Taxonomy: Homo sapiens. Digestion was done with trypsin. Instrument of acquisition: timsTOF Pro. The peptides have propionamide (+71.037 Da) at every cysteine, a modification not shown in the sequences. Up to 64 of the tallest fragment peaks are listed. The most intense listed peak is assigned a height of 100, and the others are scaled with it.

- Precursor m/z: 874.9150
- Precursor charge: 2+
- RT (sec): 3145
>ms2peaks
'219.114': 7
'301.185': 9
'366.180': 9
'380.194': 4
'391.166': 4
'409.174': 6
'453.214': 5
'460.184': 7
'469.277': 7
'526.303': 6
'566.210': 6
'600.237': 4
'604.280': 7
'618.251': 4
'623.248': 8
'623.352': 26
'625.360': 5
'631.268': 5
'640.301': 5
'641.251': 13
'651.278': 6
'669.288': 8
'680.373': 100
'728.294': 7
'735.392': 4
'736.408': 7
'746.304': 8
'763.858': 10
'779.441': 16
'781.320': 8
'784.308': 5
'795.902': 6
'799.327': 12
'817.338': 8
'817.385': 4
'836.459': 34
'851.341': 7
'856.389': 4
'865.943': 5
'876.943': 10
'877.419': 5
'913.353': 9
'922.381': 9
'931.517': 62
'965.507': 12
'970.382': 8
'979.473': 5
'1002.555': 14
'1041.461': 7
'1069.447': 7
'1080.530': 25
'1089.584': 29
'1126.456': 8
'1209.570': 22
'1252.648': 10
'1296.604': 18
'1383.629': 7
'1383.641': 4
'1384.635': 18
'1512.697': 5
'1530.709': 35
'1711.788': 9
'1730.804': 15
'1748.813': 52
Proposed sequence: FAFSSEDEGVGPGPAGPK
Conf.: very strong
Mods: none
Molecular formula: C78H113N19O27
Calculated mass: 1747.8053 Da
Matched intensity: 56%
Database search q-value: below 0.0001
Protein's organism: Homo sapiens
Measured neutral mass: 1747.815 Da
Labelled peaks:
  219.114 b2
  301.185 y3
  366.180 b3
  380.194 int PGPAG
  453.214 b4
  469.277 y5
  526.303 y6
  623.352 y7
  640.301 y14-17^2
  651.278 b6-18
  669.288 b6
  680.373 y8
  779.441 y9
  784.308 b7
  836.459 y10
  913.353 b8
  965.507 y11
  970.382 b9
  1069.447 b10
  1080.530 y12
  1126.456 b11
  1209.570 y13
  1296.604 y14
  1383.641 y15
  1512.697 y16-18
  1530.709 y16
  1748.813 p